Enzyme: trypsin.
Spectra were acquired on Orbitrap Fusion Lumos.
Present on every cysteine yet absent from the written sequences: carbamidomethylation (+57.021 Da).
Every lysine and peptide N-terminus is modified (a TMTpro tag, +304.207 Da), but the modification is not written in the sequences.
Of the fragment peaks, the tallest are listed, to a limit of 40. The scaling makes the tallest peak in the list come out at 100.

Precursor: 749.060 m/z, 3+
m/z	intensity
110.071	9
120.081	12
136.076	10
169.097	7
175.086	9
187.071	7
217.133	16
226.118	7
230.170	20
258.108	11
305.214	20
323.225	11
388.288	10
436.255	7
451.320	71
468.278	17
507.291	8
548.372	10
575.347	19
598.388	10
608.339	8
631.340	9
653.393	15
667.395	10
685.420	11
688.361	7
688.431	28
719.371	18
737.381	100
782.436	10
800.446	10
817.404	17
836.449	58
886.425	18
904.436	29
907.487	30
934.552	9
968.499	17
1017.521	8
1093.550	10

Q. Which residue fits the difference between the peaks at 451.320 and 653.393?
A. The residue matching the gap of 202.073 is tryptophan (W) with oxidation, residue mass 202.074.

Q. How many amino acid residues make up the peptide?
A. It has 15 residues.

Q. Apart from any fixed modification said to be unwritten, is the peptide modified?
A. Yes, oxidation on W14.

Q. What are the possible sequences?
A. MATEVAADALGEEW(+15.99)K
Chance of being right: 0.90
Alternative assignments: none

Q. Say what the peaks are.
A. y1 at 451.32, y2 at 653.39, y3 at 782.44, y5 at 968.50, b1 at 436.26, b2 at 507.29, b3 at 608.34, b4 at 737.38, b5 at 836.45, b6 at 907.49, b8 at 1093.55, b4-H2O at 719.37, internal AD at 187.07, internal AAD at 258.11, cleaved tag at 305.21